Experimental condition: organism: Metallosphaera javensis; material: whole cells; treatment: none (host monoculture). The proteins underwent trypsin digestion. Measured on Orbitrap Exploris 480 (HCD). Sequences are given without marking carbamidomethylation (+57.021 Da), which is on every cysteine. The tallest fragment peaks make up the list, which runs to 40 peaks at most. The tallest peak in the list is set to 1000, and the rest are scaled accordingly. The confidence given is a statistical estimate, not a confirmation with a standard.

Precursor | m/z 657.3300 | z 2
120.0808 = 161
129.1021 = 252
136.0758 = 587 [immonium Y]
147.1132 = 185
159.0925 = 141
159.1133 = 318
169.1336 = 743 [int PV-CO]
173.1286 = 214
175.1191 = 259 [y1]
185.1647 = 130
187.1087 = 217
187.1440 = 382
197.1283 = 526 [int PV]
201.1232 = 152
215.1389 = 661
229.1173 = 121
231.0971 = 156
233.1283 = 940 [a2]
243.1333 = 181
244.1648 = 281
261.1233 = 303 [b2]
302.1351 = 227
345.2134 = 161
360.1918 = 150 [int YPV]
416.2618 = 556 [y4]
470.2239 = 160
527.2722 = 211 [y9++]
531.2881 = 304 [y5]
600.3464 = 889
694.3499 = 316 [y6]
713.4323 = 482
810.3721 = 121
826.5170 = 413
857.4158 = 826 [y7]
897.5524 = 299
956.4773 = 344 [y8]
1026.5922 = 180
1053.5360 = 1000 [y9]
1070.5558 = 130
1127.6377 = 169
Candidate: PYPVYYDGLAR (prob. 0.99)
Molecular formula: C63H88N14O17
Mass error: +0.2 ppm
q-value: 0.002
Specificity: one end was not made by the enzyme
Residues whose order the peaks leave open: P1-Y2, G8-A10